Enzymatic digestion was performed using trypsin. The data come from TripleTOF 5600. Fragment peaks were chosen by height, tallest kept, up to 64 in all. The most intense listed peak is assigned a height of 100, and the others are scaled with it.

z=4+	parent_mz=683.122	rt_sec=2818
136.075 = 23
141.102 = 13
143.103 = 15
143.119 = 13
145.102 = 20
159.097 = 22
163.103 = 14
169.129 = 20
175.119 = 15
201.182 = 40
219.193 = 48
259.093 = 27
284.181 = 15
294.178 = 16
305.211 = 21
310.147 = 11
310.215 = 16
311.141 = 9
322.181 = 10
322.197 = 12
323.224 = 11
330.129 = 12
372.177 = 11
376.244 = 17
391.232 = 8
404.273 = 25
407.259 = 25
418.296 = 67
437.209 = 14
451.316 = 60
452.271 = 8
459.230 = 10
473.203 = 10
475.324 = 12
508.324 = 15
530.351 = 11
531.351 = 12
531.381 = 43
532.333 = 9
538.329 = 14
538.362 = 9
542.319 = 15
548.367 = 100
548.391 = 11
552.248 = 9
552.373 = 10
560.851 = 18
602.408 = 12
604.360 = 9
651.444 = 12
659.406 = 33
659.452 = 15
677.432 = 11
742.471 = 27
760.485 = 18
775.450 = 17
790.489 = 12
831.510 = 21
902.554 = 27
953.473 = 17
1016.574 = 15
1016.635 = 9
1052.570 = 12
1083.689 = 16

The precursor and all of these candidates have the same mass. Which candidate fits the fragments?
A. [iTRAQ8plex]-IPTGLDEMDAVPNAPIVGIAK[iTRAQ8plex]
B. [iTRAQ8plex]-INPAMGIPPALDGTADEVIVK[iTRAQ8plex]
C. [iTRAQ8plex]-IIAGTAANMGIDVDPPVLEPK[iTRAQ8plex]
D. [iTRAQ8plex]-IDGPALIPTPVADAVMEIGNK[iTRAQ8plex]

[iTRAQ8plex]-IIAGTAANMGIDVDPPVLEPK[iTRAQ8plex], candidate C.

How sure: 0.99
Peak identities: internal PPV at 294.178; intact tag at 305.211; internal DVD at 330.129; b1 at 418.296; y1 at 451.316; y2-NH3 at 531.351; b2 at 531.381; y2 at 548.367; b3 at 602.408; y3-H2O at 659.406; b4 at 659.452; b5-H2O at 742.471; b5 at 760.485; y4 at 790.489; b6 at 831.510; b7 at 902.554; y7 at 1083.689